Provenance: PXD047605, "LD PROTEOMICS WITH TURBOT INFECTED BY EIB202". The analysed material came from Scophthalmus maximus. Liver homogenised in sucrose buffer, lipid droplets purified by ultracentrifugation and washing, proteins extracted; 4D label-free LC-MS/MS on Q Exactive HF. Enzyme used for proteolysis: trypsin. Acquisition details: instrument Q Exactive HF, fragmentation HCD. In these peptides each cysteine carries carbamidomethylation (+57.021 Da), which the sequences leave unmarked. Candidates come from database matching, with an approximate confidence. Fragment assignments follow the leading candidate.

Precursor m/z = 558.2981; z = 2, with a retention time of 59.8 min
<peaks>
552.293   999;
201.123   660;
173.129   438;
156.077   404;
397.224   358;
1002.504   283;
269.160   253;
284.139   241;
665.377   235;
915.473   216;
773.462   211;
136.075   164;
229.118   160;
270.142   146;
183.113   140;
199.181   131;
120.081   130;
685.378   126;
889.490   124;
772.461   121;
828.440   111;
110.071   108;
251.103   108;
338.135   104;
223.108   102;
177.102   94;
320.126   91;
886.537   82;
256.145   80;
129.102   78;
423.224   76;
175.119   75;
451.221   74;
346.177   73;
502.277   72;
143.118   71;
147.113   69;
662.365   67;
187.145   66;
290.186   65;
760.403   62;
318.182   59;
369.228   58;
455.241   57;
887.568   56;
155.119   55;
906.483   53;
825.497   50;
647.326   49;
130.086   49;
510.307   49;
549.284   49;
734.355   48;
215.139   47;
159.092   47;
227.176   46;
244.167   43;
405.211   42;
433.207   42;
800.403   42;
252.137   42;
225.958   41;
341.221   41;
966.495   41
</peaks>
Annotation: 156.077 = y1; 269.160 = y2; 455.241 = y3; 552.293 = y4; 665.377 = y5; 828.440 = y6; 915.473 = y7; 1002.504 = y8; 201.123 = b2; 451.221 = b4; 183.113 = b2-H2O; 270.142 = b3-H2O; 433.207 = b4-H2O; 173.129 = a2; 423.224 = a4; 223.108 = int SY-CO; 251.103 = int SY; 256.145 = int PW-CO; 284.139 = int PW; 320.126 = int SSY-H2O; 338.135 = int SSY; 397.224 = int LPW; 510.307 = int LPWI; 110.071 = Imm-H; 136.075 = Imm-Y; 159.092 = Imm-W
Candidates, best first:
#1 ISSYLPWIH (confident)
Modified residues: none
Formula: C55H78N12O13
Calculated monoisotopic mass: 1114.5811 Da
Error: +0.5 ppm
Share of listed intensity explained: 67%
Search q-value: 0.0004
Neutral mass: 1114.582 Da
Residues the ladder does not order: none